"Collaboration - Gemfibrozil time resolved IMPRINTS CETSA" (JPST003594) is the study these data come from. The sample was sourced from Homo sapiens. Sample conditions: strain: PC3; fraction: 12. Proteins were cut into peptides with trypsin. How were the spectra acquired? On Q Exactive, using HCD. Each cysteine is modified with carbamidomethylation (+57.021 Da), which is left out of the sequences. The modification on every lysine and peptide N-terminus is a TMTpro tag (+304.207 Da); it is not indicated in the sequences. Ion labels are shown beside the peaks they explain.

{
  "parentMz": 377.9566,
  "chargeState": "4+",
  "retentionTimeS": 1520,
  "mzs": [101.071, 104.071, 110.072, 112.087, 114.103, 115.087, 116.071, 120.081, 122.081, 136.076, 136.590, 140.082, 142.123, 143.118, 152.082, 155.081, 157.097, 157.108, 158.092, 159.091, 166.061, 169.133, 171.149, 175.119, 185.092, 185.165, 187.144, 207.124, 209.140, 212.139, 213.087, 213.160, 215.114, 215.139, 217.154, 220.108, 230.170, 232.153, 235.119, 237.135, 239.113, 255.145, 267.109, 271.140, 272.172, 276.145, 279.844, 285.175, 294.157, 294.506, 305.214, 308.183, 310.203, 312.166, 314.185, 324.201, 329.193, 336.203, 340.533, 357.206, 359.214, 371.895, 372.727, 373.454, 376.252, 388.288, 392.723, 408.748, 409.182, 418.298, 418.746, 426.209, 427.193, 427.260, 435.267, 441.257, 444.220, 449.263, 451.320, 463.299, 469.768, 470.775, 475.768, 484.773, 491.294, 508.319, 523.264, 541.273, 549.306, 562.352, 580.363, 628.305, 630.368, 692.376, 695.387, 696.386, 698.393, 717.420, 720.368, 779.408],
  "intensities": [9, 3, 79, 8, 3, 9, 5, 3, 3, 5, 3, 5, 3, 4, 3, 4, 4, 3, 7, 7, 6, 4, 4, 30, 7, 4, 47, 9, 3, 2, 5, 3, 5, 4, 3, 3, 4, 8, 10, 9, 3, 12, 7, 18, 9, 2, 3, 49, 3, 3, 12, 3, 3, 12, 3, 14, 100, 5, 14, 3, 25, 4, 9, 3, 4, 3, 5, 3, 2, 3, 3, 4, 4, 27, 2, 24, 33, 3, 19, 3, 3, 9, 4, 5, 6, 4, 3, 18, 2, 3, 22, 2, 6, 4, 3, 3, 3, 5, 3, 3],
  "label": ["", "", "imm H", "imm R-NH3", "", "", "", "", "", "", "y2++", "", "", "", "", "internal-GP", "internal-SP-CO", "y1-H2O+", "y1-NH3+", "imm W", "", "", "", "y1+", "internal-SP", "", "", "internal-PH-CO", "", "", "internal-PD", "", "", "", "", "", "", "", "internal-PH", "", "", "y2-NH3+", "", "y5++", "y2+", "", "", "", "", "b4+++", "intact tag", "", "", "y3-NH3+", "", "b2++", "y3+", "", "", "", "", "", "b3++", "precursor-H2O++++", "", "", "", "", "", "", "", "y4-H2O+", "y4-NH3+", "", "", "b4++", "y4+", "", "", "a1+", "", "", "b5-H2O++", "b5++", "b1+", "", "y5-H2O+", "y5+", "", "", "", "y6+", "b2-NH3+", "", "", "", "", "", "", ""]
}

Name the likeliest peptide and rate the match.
{"WRPHSPDGPR": 0.99}

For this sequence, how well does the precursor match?
Calculated m/z: 377.9565; error: +0.3 ppm.

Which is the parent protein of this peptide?
GRB10-interacting GYF protein 2 (GIGYF2, Q6Y7W6), residues 232 to 241.